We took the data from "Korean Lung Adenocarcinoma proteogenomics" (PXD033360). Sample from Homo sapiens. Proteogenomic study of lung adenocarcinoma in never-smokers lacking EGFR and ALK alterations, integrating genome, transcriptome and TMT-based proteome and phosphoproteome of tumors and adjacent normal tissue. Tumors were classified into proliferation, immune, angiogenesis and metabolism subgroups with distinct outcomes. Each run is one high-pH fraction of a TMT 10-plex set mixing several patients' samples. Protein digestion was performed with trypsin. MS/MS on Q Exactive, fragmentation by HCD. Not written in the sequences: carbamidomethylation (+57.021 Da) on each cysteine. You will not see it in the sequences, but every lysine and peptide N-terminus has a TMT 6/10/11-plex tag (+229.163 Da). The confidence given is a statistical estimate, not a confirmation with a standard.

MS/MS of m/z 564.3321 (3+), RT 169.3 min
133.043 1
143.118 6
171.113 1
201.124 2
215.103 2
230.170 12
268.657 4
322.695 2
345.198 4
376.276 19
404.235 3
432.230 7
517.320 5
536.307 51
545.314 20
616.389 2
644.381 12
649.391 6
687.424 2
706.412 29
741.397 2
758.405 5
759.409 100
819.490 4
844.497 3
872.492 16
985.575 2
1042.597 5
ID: DSLVDIIGICK
Confidence: high
PTMs: only the fixed ones
Chemical formula: C69[13C]8H133N15[15N]2O22S
Calculated mass: 1689.9741 Da
Precursor mass error: +0.2 ppm
Bonds covered: 10 of 10
Source protein: Replication protein A 70 kDa DNA-binding subunit (RPA1, P27694)
Position in protein: 314-324
Organism: Homo sapiens
Neutral mass: 1689.974 Da
Stretches of unproven order: none
Peak assignments: Imm-C(cam) 133.043 | IG-CO internal 143.118 | IG internal 171.113 | SL internal 201.124 | VD internal 215.103 | intact tag 230.170 | y2^2 268.657 | b1 345.198 | y1 376.276 | a2 404.235 | b2 432.230 | a3 517.320 | y2 536.307 | b3 545.314 | a4 616.389 | b4 644.381 | y3 649.391 | y4 706.412 | b5-H2O 741.397 | b5 759.409 | y5 819.490 | a6 844.497 | b6 872.492 | b7 985.575 | b8 1042.597